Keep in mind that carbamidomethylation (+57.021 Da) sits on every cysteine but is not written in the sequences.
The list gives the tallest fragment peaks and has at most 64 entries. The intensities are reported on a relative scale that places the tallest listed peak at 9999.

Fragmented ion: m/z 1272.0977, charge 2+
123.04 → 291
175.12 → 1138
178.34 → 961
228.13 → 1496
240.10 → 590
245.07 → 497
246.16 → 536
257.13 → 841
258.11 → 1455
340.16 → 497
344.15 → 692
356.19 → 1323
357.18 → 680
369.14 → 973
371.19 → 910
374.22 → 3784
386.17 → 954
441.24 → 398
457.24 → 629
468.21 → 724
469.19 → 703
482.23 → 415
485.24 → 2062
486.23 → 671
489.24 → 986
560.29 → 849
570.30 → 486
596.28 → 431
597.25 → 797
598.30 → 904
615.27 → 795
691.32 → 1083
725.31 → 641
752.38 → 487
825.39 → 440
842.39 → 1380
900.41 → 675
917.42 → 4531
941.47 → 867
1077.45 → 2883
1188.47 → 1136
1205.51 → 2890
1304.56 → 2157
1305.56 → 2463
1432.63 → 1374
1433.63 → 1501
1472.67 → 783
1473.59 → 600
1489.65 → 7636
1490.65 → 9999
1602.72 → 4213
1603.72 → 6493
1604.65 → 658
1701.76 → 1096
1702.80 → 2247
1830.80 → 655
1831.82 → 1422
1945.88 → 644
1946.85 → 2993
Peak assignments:
y1: 175.12
b2: 228.13
int. QE-H2O: 240.10
int. QQ: 257.13
int. QE: 258.11
int. DEV: 344.15
b3: 356.19
y3-NH3: 357.18
int. QEI: 371.19
y3: 374.22
int. QQE: 386.17
b4-NH3: 468.21
b4: 485.24
y4: 489.24
y6: 691.32
b7: 842.39
y8: 917.42
b8: 941.47
y9: 1077.45
y10-NH3: 1188.47
y10: 1205.51
y11: 1304.56
y11+i: 1305.56
y12: 1432.63
y12+i: 1433.63
y13: 1489.65
y13+i: 1490.65
y14: 1602.72
y14+i: 1603.72
y17: 1945.88
Potential peptides:
* VQQEIDEVIGQVQCPEMADQAR, probability 99%
Modifications: only the fixed ones; Formula: C104H171N31O39S2; Calculated monoisotopic mass: 2542.1792 Da; Error: +0.7 ppm; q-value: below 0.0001; Organism: Mus musculus; Precursor neutral mass: 2542.181 Da; Order taken from the database: V1-Q2, D6-E7, P15-E16, M17-A18, Q20-A21

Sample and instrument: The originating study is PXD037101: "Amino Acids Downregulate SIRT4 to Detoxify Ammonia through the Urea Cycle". Sampled organism(s): Mus musculus. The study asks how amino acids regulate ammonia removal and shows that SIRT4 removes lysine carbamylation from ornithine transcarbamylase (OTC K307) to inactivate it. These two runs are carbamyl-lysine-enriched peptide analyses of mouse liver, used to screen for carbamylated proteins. FASP digestion with trypsin, immunoaffinity enrichment of carbamyl-lysine peptides with a pan-anti-carbamyl lysine antibody, desalting; nanoLC C18 reversed-phase on an Orbitrap Fusion Lumos, data-dependent acquisition with HCD fragmentation. Conditions of this sample: material: liver; extract: carbamyl-lysine peptide immunoenrichment. The enzyme used for digestion was trypsin. Fragmentation by HCD; spectra measured on Orbitrap Fusion Lumos.